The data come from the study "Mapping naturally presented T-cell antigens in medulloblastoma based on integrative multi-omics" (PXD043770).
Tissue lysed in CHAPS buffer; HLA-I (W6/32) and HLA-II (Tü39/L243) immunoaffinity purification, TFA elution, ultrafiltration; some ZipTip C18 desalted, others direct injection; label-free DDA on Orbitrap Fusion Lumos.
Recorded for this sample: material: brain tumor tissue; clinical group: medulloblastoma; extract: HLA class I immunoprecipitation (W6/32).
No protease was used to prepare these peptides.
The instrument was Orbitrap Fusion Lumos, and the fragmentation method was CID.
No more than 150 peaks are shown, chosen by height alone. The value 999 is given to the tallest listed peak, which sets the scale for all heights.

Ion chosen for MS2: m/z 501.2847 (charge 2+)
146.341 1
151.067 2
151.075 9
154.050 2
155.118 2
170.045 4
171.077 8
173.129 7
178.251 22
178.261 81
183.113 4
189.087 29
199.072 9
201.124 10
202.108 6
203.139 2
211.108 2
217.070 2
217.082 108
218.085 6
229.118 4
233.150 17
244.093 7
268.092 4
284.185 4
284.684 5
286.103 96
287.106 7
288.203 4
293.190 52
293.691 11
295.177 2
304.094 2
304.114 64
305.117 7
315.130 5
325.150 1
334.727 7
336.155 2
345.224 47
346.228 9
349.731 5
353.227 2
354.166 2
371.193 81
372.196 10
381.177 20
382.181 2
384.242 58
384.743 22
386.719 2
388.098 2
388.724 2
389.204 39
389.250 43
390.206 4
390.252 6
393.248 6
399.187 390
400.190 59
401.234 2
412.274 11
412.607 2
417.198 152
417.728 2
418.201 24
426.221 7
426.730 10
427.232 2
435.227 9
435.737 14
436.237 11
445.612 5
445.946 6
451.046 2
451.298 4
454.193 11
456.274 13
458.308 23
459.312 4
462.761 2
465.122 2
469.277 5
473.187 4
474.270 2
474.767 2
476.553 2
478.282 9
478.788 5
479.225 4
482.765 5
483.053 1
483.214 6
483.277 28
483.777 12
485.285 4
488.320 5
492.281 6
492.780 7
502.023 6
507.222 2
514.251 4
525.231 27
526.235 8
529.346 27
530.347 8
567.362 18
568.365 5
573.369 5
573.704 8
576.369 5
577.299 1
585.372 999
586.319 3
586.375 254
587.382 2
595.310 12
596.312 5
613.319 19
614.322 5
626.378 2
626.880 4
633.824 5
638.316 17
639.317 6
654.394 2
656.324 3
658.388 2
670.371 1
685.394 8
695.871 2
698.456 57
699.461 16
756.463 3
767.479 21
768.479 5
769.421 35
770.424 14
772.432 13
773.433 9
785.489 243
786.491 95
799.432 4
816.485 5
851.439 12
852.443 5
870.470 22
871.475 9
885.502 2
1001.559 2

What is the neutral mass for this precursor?
1000.555 Da; that is (m/z − 1.00728) times 2.

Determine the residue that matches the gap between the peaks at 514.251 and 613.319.
The separation is 99.068, consistent with valine (V) at residue mass 99.068.

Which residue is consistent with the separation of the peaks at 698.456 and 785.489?
Observed 87.033, residue mass 87.032, matched to serine (S).

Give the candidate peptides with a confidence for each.
SESLPVRTL [99%]

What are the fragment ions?
173.129 [internal-SL-CO], 183.113 [internal-SL-H2O], 189.087 [a2], 199.072 [b2-H2O], 201.124 [internal-SL], 217.082 [b2], 218.085 [b2 M+1], 233.150 [y2], 284.185 [y5-H2O 2+], 286.103 [b3-H2O], 287.106 [b3-H2O M+1], 293.190 [y5 2+], 293.691 [y5 2+ M+1], 304.114 [b3], 305.117 [b3 M+1], 349.731 [y6 2+], 353.227 [internal-PVR], 384.242 [y7-H2O 2+], 384.743 [y7-H2O 2+ M+1], 389.204 [a4], 389.250 [y3], 390.206 [a4 M+1], 390.252 [y3 M+1], 393.248 [y7 2+], 399.187 [b4-H2O], 400.190 [b4-H2O M+1], 417.198 [b4], 418.201 [b4 M+1], 426.730 [b8-H2O 2+], 427.232 [b8-H2O 2+ M+1], 435.737 [b8 2+], 436.237 [b8 2+ M+1], 488.320 [y4], 492.281 [precursor-H2O 2+], 492.780 [precursor-H2O 2+ M+1], 514.251 [b5], 567.362 [y5-H2O], 568.365 [y5-H2O M+1], 585.372 [y5], 586.375 [y5 M+1], 587.382 [y5 M+2], 595.310 [b6-H2O], 596.312 [b6-H2O M+1], 613.319 [b6], 614.322 [b6 M+1], 698.456 [y6], 699.461 [y6 M+1], 767.479 [y7-H2O], 768.479 [y7-H2O M+1], 769.421 [b7], 770.424 [b7 M+1], 785.489 [y7], 786.491 [y7 M+1], 870.470 [b8], 871.475 [b8 M+1], 1001.559 [precursor]
Apparently also in the isolation window: EVGGEALGRL, charge 2, m/z 500.77; its peaks: 229.118 [b2], 288.203 [y2], 345.224 [y3], 458.308 [y4], 529.346 [y5], 656.324 [b7], 658.388 [y6], 772.432 [y8]